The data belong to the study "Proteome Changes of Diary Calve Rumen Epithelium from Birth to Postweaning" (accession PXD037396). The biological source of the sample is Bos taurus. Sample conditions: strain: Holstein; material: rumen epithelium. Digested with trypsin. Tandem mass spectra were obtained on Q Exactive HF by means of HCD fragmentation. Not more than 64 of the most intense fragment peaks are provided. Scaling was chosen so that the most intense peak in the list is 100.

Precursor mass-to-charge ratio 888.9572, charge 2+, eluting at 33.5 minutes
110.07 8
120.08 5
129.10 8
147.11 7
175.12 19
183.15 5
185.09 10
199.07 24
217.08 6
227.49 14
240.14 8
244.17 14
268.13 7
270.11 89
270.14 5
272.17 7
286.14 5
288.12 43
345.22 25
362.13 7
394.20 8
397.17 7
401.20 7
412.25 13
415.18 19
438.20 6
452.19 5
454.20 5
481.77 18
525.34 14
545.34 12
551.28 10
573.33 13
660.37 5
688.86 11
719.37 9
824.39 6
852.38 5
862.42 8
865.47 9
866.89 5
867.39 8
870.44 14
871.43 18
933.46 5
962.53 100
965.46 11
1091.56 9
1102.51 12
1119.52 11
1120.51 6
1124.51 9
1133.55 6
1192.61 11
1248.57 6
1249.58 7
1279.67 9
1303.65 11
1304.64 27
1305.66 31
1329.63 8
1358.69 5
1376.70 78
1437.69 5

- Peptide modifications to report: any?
  Nope.

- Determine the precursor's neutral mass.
  1775.900 Da, the result of (m/z minus 1.00728) times 2.

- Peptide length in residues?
  18 residues in total.

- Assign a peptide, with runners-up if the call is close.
  DTALPSTEPPAGDLPAPK (prob. 0.99)

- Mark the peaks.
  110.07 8 ?
120.08 5 ?
129.10 8 y1-H2O
147.11 7 y1
175.12 19 ?
183.15 5 ?
185.09 10 internal-PS
199.07 24 b2-H2O
217.08 6 b2
227.49 14 ?
240.14 8 ?
244.17 14 y2
268.13 7 internal-PST-H2O
270.11 89 b3-H2O
270.14 5 ?
272.17 7 ?
286.14 5 internal-PST
288.12 43 b3
345.22 25 ?
362.13 7 ?
394.20 8 ?
397.17 7 ?
401.20 7 b4
412.25 13 y4
415.18 19 ?
438.20 6 internal-PPAGD
452.19 5 ?
454.20 5 ?
481.77 18 y10++
525.34 14 y5
545.34 12 ?
551.28 10 internal-PPAGDL
573.33 13 ?
660.37 5 ?
688.86 11 y14++
719.37 9 ?
824.39 6 ?
852.38 5 ?
862.42 8 ?
865.47 9 y9
866.89 5 ?
867.39 8 ?
870.44 14 ?
871.43 18 ?
933.46 5 ?
962.53 100 y10
965.46 11 ?
1091.56 9 y11
1102.51 12 ?
1119.52 11 b12-H2O
1120.51 6 ?
1124.51 9 ?
1133.55 6 ?
1192.61 11 y12
1248.57 6 ?
1249.58 7 ?
1279.67 9 y13
1303.65 11 ?
1304.64 27 ?
1305.66 31 ?
1329.63 8 ?
1358.69 5 y14-H2O
1376.70 78 y14
1437.69 5 ?

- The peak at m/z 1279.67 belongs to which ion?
  m/z 1279.67 is labelled y13, which refers to the last 13 residues (STEPPAGDLPAPK), charge 1+.

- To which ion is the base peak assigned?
  Assignment for m/z 962.53: y10, i.e. the last 10 residues (PPAGDLPAPK), charge 1+.

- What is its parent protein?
  A-kinase anchoring protein 1 (AKAP1, E1BMU6), residues 356 to 373.